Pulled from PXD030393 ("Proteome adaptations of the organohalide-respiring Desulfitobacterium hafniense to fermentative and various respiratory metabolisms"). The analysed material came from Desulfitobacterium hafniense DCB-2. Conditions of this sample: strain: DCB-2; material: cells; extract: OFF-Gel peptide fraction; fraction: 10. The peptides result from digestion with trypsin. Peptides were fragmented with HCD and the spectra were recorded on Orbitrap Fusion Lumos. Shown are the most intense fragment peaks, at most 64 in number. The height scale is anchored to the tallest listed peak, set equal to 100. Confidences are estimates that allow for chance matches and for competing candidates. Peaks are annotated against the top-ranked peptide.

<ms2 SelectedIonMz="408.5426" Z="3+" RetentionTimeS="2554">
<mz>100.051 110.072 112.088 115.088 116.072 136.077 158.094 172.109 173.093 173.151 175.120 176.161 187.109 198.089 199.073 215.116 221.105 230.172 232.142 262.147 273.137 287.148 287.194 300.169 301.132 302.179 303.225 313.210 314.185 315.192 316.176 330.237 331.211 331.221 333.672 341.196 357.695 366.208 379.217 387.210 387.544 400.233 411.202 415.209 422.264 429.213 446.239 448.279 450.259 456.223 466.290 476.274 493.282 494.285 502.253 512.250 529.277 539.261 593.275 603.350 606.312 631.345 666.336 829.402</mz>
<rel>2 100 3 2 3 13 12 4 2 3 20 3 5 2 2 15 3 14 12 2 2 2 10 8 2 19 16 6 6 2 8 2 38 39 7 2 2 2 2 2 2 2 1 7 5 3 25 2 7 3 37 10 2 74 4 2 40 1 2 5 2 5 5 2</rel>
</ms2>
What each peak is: Imm-H = 110.072 | Imm-R-NH3 = 112.088 | Imm-Y = 136.077 | y1-NH3 = 158.094 | y1 = 175.120 | y2-NH3 = 215.116 | whole tag = 230.172 | y2 = 232.142 | internal YH-CO = 273.137 | internal YH = 301.132 | a1 = 303.225 | y3-NH3 = 314.185 | b3++ = 316.176 | y3 = 331.211 | b1 = 331.221 | precursor-CH4SO+++ = 387.210 | precursor-CH4SO+++ iso1 = 387.544 | y4-NH3 = 429.213 | y4 = 446.239 | a2 = 466.290 | b2-H2O = 476.274 | b2 = 494.285 | y5-CH4SO = 529.277 | y5 = 593.275 | a3 = 603.350 | b3 = 631.345 | y6-CH4SO = 666.336 | y7-CH4SO = 829.402
Candidate: [TMT6plex]-TYHM[Oxidation]DVGR - very high
Modifications: a TMT 6/10/11-plex tag on the N-terminus and oxidation on M4
Theoretical neutral mass: 1222.5967 Da
Precursor error: +7.5 ppm
Matched intensity: 79%
Backbone bonds with an ion: 7 of 7
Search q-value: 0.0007
Observed mass: 1222.606 Da
Residues whose order the peaks leave open: none